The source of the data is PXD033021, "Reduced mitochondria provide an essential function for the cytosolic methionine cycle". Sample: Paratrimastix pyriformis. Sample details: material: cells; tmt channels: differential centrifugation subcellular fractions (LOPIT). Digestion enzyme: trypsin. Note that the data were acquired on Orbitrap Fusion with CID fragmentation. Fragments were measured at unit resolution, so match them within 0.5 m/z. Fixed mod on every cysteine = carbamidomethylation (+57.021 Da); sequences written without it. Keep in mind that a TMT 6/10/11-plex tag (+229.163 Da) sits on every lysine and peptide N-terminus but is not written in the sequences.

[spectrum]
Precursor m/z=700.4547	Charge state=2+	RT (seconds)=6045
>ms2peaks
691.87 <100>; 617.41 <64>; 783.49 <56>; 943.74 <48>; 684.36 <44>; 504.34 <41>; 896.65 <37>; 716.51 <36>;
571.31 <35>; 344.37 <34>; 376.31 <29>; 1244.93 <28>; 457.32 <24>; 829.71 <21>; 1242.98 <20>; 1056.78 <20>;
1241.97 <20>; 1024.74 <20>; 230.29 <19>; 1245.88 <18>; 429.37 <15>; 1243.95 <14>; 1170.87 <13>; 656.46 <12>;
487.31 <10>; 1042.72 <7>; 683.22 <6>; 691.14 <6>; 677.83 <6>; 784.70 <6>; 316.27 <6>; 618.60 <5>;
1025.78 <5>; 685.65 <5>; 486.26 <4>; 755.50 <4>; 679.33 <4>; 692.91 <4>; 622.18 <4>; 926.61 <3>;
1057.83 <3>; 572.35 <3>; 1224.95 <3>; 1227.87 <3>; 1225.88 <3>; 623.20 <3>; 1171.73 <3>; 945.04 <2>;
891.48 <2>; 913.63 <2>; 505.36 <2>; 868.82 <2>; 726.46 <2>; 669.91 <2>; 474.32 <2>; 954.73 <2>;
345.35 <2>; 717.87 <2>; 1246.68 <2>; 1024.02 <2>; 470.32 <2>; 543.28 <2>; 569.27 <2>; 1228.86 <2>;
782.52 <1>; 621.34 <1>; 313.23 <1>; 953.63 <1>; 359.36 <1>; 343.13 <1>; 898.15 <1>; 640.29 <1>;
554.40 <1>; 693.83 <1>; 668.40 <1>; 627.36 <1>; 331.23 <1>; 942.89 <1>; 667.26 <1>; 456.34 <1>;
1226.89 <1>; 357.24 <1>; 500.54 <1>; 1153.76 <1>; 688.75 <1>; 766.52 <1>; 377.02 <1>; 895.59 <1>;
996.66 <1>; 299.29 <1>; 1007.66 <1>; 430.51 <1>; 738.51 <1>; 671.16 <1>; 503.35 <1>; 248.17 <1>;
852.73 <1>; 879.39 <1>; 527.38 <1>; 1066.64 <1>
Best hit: NINLVIQK
Estimated probability: 99%
Formula: C58[13C]8H116N14[15N]2O16; Error: -1.1 ppm; Share of listed intensity explained: 72%; Bonds covered: 7 of 7; From protein: Adaptor protein complex 1/2 (AP-1/2) (PAPYR_2423, A0ABQ8UQC8); Location: 305-312; Protein's organism: Paratrimastix pyriformis; Neutral mass: 1398.895 Da; Order not shown by the fragments: none
Fragment assignments: 316.27 = a1+; 344.37 = b1+; 376.31 = y1+; 429.37 = a2+; 457.32 = b2+; 486.26 = y2-H2O+; 487.31 = y2-NH3+; 504.34 = y2+; 505.36 = y2+ 13C; 571.31 = b3+; 572.35 = b3+ 13C; 617.41 = y3+; 618.60 = y3+ 13C; 656.46 = a4+; 684.36 = b4+; 691.87 = parent-H2O++; 716.51 = y4+; 755.50 = a5+; 783.49 = b5+; 829.71 = y5+; 896.65 = b6+; 926.61 = y6-NH3+; 943.74 = y6+; 1024.74 = b7+; 1025.78 = b7+ 13C; 1056.78 = y7+; 1057.83 = y7+ 13C